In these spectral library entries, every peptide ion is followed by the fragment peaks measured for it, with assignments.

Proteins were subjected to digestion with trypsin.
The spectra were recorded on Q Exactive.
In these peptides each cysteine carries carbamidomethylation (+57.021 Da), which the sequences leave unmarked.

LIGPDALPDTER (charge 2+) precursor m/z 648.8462
112.087 : 229 (Imm-R-NH3)
115.087 : 169
116.071 : 203
120.081 : 207
127.087 : 856 (internal-GP-CO)
136.076 : 434
155.082 : 718 (internal-GP)
158.092 : 317 (y1-NH3)
159.077 : 434 (internal-DA-CO)
169.134 : 615
171.113 : 627 (internal-IG)
175.119 : 2489 (y1)
181.097 : 173
185.093 : 277 (internal-PD-CO)
187.072 : 254 (internal-DA)
195.150 : 245
197.129 : 445
199.109 : 539
199.181 : 3931 (a2)
213.088 : 1404 (internal-PD)
227.176 : 738 (b2)
252.098 : 217
270.109 : 2133 (internal-GPD)
284.125 : 1689 (internal-PDA)
284.197 : 202 (b3)
296.125 : 204
298.177 : 238
304.162 : 215 (y2)
313.151 : 723
326.171 : 315 (internal-LPD)
337.188 : 238
341.147 : 1345 (internal-GPDA)
348.157 : 185
365.182 : 181
369.214 : 233
393.178 : 295
405.211 : 3367 (y3)
408.225 : 285
409.211 : 659
426.236 : 1415
436.220 : 287
443.179 : 194 (internal-PDTE)
447.232 : 334
454.231 : 626
459.221 : 320
464.219 : 169
507.252 : 186 (y9²⁺)
520.240 : 343 (y4)
600.265 : 881 (y5-NH3)
617.293 : 10000 (y5)
635.355 : 882
706.387 : 455
730.375 : 1875 (y6)
801.414 : 3267 (y7)
869.453 : 804
916.440 : 2238 (y8)
998.495 : 1049
1013.497 : 773 (y9)
1014.477 : 293
1053.487 : 195 (y10-NH3)
1070.514 : 5371 (y10)
1097.572 : 407
1193.554 : 210
1253.571 : 494
Estimated probability: 0.99